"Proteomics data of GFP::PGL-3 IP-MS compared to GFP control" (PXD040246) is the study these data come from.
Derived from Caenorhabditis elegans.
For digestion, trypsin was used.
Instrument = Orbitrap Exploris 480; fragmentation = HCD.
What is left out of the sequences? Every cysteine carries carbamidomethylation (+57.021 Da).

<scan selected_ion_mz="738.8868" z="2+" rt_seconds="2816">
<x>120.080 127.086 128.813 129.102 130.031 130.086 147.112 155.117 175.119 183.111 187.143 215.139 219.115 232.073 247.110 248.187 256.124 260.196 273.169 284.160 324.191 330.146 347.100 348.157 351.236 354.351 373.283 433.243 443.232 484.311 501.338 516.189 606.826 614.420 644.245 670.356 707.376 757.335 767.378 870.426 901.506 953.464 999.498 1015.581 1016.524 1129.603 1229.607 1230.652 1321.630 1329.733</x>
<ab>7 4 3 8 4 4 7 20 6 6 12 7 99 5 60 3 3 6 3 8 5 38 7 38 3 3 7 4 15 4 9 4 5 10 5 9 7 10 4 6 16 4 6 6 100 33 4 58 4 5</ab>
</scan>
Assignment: M[Oxidation]VTIN[Deamidated]GDDLQLLK
Estimated confidence: 99%
Precursor error: +3.3 ppm; Share of listed intensity explained: 80%; Backbone bonds with an ion: 10 of 12; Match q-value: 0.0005; From protein: K Homology domain-containing protein (imph-1, K8FE02); Protein positions: 665-677; Protein's organism: Caenorhabditis elegans
Labelled peaks:
- y1, 147.112
- y2, 260.196
- y3, 373.283
- y4, 501.338
- y5, 614.420
- y8, 901.506
- y9, 1016.524
- y10, 1129.603
- y11, 1230.652
- y12, 1329.733
- b2, 247.110
- b3, 348.157
- y1-H2O, 129.102
- y1-NH3, 130.086
- y4-NH3, 484.311
- y9-NH3, 999.498
- y11-H2O(2+), 606.826
- b2-CH4SO, 183.111
- b3-CH4SO, 284.160
- b3-H2O, 330.146
- b4-H2O, 443.232
- a2, 219.115
- int. TI-CO, 187.143
- int. TI, 215.139